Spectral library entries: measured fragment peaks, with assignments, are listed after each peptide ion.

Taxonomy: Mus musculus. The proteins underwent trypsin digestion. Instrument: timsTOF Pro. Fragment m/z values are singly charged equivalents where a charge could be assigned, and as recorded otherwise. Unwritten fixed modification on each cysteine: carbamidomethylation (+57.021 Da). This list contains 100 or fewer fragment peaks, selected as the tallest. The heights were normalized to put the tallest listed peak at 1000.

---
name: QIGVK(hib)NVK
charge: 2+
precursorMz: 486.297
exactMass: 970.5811
moz: [214.155, 337.215, 353.218, 357.220, 360.226, 380.231, 381.213, 422.273, 434.764, 556.341, 574.355, 577.352, 584.340, 585.328, 594.360, 595.342, 673.422, 681.398, 708.404, 710.388, 712.434, 713.430, 720.390, 730.445, 779.475, 807.483, 808.451, 833.482, 843.528, 854.494, 936.553, 953.575, 954.872, 971.585]
i: [37, 13, 71, 17, 52, 16, 22, 13, 20, 55, 418, 21, 15, 18, 18, 22, 53, 16, 27, 15, 27, 44, 14, 781, 10, 10, 17, 11, 71, 13, 26, 1000, 13, 221]
ann: ["a2", "y5^2", null, null, "y3", "b4-H2O", "b4-NH3", null, null, "y4-H2O", "y4", null, null, null, "b5-H2O", "b5-NH3", "y5", null, "b6-H2O", null, null, null, null, "y6", null, null, "b7-NH3", null, "y7", null, null, null, null, "precursor"]
Certainty: 90%

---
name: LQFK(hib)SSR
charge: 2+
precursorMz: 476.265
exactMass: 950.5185
moz: [242.149, 349.182, 389.217, 410.717, 563.313, 692.369, 694.364, 710.381, 757.422, 821.416, 838.442, 916.485, 951.521]
i: [12, 79, 27, 10, 181, 19, 11, 1000, 11, 167, 251, 93, 400]
ann: ["b2", "y3", "b3", "y6-H2O^2", "y4", "y5-H2O", null, "y5", null, "y6-NH3", "y6", null, "precursor"]
Certainty: 90%

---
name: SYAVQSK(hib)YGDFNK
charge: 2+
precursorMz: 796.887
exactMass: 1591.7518
moz: [223.107, 251.103, 322.141, 393.214, 408.222, 421.210, 438.233, 468.216, 490.290, 504.241, 521.267, 532.260, 580.273, 660.391, 680.806, 705.350, 743.337, 757.424, 798.853, 832.414, 850.436, 957.474, 958.491, 1013.496, 1044.499, 1070.521, 1154.554, 1155.543, 1172.561, 1271.615, 1271.636, 1342.667, 1530.742, 1532.805, 1574.752, 1590.808, 1592.768]
i: [19, 22, 64, 16, 10, 37, 19, 14, 11, 11, 16, 10, 70, 13, 11, 13, 89, 12, 24, 34, 11, 18, 12, 31, 133, 22, 12, 16, 177, 69, 18, 35, 17, 17, 71, 279, 1000]
ann: ["a2", "b2", "b3", "a4", "y3", "b4", null, null, null, null, null, null, "y5", null, null, null, "y6", null, null, "b7-H2O", "b7", "y7", null, "b8", "y8", "b9", "y9-H2O", "y9-NH3", "y9", null, "y10", "y11", null, null, null, null, "precursor"]
Certainty: 90%